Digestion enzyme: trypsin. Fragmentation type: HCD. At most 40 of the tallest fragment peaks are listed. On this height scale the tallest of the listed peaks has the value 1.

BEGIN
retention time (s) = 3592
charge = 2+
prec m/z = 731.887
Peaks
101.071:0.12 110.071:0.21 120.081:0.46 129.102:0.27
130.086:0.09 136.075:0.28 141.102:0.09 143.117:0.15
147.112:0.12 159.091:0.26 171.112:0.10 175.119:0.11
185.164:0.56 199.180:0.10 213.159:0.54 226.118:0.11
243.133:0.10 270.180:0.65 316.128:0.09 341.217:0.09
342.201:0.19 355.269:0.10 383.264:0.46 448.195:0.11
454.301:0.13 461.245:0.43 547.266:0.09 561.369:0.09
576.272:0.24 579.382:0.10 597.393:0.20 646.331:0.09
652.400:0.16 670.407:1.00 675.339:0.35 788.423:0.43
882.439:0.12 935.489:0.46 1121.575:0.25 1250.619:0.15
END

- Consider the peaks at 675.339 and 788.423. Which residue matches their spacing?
  gap=113.084; residue=leucine or isoleucine (L/I); residue mass=113.084

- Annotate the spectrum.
  imm. F (120.081) | imm. W (159.091) | y1 (175.119) | a2 (185.164) | b2 (213.159) | int. LE (243.133) | int. EW (316.128) | b3 (342.201) | y5 (461.245) | y6 (576.272) | b5 (675.339) | b6 (788.423) | y9 (935.489) | y10 (1121.575) | y11 (1250.619)

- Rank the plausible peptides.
  VLEWFLVDGTGAR
Chance of being right: 99%